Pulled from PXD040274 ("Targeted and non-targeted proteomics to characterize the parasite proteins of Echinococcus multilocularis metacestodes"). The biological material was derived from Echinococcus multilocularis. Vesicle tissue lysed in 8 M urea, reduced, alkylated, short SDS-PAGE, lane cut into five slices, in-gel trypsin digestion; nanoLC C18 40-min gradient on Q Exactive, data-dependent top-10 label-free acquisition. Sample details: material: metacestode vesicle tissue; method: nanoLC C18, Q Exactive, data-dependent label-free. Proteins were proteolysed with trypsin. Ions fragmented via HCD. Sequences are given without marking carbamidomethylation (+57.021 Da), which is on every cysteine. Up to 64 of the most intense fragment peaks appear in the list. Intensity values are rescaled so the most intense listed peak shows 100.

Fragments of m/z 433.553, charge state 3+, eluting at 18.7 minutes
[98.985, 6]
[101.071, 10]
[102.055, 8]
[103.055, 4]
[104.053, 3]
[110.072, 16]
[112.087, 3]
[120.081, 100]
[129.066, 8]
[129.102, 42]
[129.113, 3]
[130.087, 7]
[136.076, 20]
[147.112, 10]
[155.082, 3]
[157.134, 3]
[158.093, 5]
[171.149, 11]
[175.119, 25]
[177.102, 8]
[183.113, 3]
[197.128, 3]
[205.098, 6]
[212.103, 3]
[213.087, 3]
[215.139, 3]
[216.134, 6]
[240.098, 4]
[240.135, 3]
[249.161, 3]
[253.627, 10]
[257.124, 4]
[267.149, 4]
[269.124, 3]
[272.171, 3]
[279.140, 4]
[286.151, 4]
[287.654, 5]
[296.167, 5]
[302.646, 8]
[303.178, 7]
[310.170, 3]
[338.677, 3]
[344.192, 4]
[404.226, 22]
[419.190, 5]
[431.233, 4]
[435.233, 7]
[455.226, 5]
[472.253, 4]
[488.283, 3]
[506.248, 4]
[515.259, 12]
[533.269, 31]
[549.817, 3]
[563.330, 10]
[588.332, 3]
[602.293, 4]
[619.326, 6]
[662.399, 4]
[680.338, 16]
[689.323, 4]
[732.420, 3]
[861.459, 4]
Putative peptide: SKQQFFETQR
Certainty: confident
Could also be: none
Elemental formula: C57H87N17O18; Theoretical neutral mass: 1297.6415 Da; Matched intensity: 50%; Backbone bonds with an ion: 8 of 9; Protein: Dynein light chain type 1 2 (EmuJ_000967000, A0A068YI72); Protein positions: 409-418; Neutral mass: 1297.637 Da
Annotation:
ion	m/z
F immonium	120.081
y_4	533.269
y_1	175.119
y_3	404.226
y_5	680.338
y_4-18	515.259
Q immonium	101.071
E immonium	102.055
y_2	303.178
b_5	619.326
b_2	216.134
b_4-17	455.226
y_1-17	158.093
y_2-17	286.151
b_5-17	602.293
b_4	472.253
internal QQ	257.124
b_3	344.192
R-17 immonium	112.087
R immonium	129.113